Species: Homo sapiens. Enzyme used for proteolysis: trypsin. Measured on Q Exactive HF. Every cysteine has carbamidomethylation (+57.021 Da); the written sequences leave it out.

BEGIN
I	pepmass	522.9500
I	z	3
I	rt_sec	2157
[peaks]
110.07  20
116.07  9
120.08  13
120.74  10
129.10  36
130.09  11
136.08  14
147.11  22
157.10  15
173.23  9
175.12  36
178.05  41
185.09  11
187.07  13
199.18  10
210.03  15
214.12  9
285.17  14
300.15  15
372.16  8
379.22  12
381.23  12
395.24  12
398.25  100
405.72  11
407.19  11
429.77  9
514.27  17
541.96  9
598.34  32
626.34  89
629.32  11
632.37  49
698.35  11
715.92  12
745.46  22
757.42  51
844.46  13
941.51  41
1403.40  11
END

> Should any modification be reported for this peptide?
No, none to report.

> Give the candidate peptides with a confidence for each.
QRLPMPSPERLDK (confidence 0.99)

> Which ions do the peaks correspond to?
129.10 y1-H2O | 130.09 y1-NH3 | 147.11 y1 | 157.10 internal PS-CO | 185.09 internal PS | 285.17 b2 | 379.22 y6++ | 381.23 b3-NH3 | 398.25 b3 | 405.72 b7++ | 626.34 b5 | 757.42 y6 | 844.46 y7 | 941.51 y8

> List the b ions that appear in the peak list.
b2, b3, b5 and b7.

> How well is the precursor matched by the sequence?
The calculated m/z comes out at 522.9522, for an error of -4.2 ppm.

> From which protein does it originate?
Large ribosomal subunit protein uL29m (MRPL47, Q9HD33), residues 122 to 134.